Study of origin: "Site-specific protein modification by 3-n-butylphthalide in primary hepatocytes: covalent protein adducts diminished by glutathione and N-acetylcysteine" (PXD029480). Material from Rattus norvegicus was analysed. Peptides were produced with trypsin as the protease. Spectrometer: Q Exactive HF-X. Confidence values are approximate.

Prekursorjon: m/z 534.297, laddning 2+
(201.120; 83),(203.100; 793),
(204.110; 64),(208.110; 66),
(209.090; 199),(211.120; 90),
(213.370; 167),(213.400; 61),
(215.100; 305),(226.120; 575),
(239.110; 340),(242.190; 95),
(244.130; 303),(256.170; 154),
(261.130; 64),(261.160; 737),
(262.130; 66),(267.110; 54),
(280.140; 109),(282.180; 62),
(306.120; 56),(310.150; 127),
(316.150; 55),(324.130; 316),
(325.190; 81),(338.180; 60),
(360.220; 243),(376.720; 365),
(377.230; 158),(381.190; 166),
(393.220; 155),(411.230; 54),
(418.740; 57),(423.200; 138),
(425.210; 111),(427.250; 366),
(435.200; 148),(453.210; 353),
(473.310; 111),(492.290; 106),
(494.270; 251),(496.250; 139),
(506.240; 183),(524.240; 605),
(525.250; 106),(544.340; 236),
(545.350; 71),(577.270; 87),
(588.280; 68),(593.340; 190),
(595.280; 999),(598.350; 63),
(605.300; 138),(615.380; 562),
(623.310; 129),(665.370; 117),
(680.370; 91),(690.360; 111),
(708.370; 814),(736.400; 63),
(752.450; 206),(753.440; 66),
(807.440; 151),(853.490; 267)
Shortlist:
  DVTHAALVNK [0.99]
Modifications: none
Molecular formula: C46H78N14O15
Share of listed intensity explained: 60%
Backbone bonds with an ion: 7 of 9
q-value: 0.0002
Protein: Glycine N-acyltransferase (Glyat, Q5PQT3)
Protein's organism: Rattus norvegicus
Neutral mass: 1066.579 Da
Specificity: one end was not made by the enzyme
Order not shown by the fragments: D1-V2, N9-K10
Peak annotations: 595.280: b(6) | 708.370: b(7) | 261.160: y(2) | 524.240: b(5) | 615.380: y(6) | 427.250: y(8)(2+) | 376.720: y(7)(2+) | 453.210: b(4) | 215.100: b(2) | 244.130: y(2)-17 | 853.490: y(8) | 360.220: y(3) | 544.340: y(5) | 752.450: y(7) | 506.240: b(5)-18 | 381.190: int THAA | 807.440: b(8) | 435.200: b(4)-18 | 496.250: a(5) | 310.150: int THA | 473.310: y(4) | 690.360: b(7)-18 | 280.140: int HAA | 680.370: a(7) | 577.270: b(6)-18 | 598.350: y(6)-17 | 338.180: int VTH | 418.740: y(8)-17(2+) | 316.150: b(3)